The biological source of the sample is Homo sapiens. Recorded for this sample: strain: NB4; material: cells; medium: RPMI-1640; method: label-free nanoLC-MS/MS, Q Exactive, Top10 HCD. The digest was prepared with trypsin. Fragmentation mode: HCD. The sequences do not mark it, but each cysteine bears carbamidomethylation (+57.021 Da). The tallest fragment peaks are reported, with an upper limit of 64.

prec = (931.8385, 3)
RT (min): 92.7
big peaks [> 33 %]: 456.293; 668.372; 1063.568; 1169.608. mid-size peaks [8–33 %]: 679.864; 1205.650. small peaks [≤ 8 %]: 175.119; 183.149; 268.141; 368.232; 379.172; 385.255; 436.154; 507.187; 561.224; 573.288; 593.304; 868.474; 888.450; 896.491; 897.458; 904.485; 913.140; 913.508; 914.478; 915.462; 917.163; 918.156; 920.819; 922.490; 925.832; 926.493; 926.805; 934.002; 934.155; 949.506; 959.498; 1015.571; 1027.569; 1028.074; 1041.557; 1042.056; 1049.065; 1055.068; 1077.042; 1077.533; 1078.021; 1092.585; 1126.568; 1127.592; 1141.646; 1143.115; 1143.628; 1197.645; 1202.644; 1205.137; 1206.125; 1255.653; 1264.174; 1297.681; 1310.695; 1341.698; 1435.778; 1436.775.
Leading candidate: [Gln->pyro-Glu]-QRQLTSYVGSVRPLVTELDPDAPIR (confidence 99%)
Elemental formula: C123H201N35O39; Calculated monoisotopic mass: 2792.4821 Da; Intensity explained: 76%; Cleavages seen: 12 of 24; Species: Homo sapiens; Neutral mass: 2792.494 Da; Stretches of unproven order: Q1-R2, Q3-L4, Y7-V8, G9-R12, P13-V15, T16-E17, L18-D19, P20-D21, P23-I24
Peak identities: y1 at 175.119, b2 at 268.141, y3-NH3 at 368.232, b3-NH3 at 379.172, y3 at 385.255, y4 at 456.293, b5-NH3 at 593.304, y6 at 668.372, b12^2 at 679.864, y8 at 896.491, parent-H2O^3 at 925.832, b17^2 at 949.506, b8 at 959.498, y19^2 at 1049.065, b19-NH3^2 at 1055.068, b19^2 at 1063.568, y20^2 at 1092.585, y10 at 1126.568, y21^2 at 1143.115, b21^2 at 1169.608, b22^2 at 1205.137, b12-NH3 at 1341.698, y13 at 1435.778, y13 iso1 at 1436.775